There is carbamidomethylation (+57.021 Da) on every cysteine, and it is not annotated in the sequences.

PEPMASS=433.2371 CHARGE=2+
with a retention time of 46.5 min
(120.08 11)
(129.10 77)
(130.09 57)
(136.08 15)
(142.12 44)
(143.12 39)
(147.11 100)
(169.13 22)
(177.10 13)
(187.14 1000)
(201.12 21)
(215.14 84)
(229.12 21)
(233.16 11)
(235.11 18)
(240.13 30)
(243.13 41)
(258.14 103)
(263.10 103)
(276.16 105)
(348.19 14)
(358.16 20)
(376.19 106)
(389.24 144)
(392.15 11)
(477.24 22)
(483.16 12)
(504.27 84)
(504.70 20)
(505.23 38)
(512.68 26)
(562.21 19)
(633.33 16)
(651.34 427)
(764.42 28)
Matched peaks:
| m/z | ion |
|---|---|
| 120.08 | Imm-F |
| 129.10 | y1-H2O |
| 130.09 | y1-NH3 |
| 147.11 | y1 |
| 187.14 | a2 |
| 201.12 | DL-CO internal |
| 215.14 | b2 |
| 229.12 | DL internal |
| 235.11 | FD-CO internal |
| 243.13 | LE internal |
| 258.14 | y2-H2O |
| 263.10 | FD internal |
| 276.16 | y2 |
| 358.16 | DLE internal |
| 376.19 | IFD internal |
| 389.24 | y3 |
| 477.24 | b4 |
| 504.27 | y4 |
| 505.23 | FDLE internal |
| 633.33 | y5-H2O |
| 651.34 | y5 |
| 764.42 | y6 |
Assignment: TIFDLEK
How sure: firm, 99%
Chemical formula: C40H64N8O13
Monoisotopic mass: 864.4593 Da
Mass error: +0.4 ppm
Matched intensity: 90%
Bond coverage: 6 of 6
Precursor neutral mass: 864.460 Da

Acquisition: Species listed for the study: Sulfurospirillum multivorans and Sulfurospirillum cavolei NBRC 109482. Experimental condition: material: cells; extract: crude extract, short SDS gel cleanup. Enzymatic digestion was performed using trypsin. The measurements used Orbitrap Fusion as the mass spectrometer and HCD for fragmentation.